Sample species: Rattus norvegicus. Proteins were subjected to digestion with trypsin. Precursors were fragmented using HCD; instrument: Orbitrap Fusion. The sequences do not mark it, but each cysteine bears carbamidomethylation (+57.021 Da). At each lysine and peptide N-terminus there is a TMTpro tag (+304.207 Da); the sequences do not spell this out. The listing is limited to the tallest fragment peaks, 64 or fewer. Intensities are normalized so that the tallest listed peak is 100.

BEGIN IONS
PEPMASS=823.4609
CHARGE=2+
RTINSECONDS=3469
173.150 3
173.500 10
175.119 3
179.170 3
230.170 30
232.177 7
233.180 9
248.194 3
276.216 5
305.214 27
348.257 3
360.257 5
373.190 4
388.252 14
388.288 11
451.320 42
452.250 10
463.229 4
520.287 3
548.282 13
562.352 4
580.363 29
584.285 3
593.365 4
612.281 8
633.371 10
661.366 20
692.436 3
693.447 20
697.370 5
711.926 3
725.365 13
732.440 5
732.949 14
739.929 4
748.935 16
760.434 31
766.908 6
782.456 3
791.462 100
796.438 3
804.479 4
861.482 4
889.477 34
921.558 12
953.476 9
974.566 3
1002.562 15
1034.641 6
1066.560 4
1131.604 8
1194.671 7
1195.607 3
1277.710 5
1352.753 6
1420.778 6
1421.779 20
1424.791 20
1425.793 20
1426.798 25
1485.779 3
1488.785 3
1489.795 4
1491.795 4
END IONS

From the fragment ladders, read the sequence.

Since the precursor at m/z 823.4609 has charge 2+, its neutral mass is 1644.907 Da.

y ions, from the C-terminus, starting at water plus a proton (19.018):
y1 451.320: +432.302 = K(+304.21)
y2 580.363: +129.043 = E
y3 693.447: +113.084 = L/I
y5 921.558: +228.111 = possibly D + L/I, or E + V, or M + P
y6 1034.641: +113.083 = L/I
y7 1194.671: +160.030 = C(+57.02)
The last y ion falls 451.24 short of MH+, which corresponds to M(+15.99) with the terminal +304.21

b series, reading in from the N-terminus, initial value a proton (1.007):
b1 452.250: +451.243 = M(+15.99) with the terminal +304.21
b2 612.281: +160.031 = C(+57.02)
b3 725.365: +113.084 = L/I
b5 953.476: +228.111 = possibly D + L/I, or E + V, or M + P
b6 1066.560: +113.084 = L/I
b7 1195.607: +129.047 = E
Step from the last b ion to MH+ less water: 432.30 = K(+304.21)

These singly charged ions give only part of the sequence: M(+15.99)CL[228.111 Da]LEK. Each L may be isoleucine.

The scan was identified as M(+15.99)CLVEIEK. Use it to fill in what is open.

228.111 Da is VE, whose residues add up to 228.111.
The peptide's calculated mass is 1644.908 Da.

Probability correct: 99%
Peaks accounted for: 791.462 is p-CH4SO^2 | 451.320 is y1 | 889.477 is b5-CH4SO | 760.434 is b4-CH4SO | 580.363 is y2 | 305.214 is intact tag | 661.366 is b3-CH4SO | 693.447 is y3 | 1002.562 is b6-CH4SO | 548.282 is b2-CH4SO | 725.365 is b3 | 921.558 is y5 | 452.250 is b1 | 953.476 is b5 | 1131.604 is b7-CH4SO | 612.281 is b2 | 1194.671 is y7 | 1034.641 is y6 | 697.370 is a3 | 804.479 is y4-H2O | 1066.560 is b6 | 562.352 is y2-H2O | 373.190 is internal CLV | 1195.607 is b7 | 584.285 is a2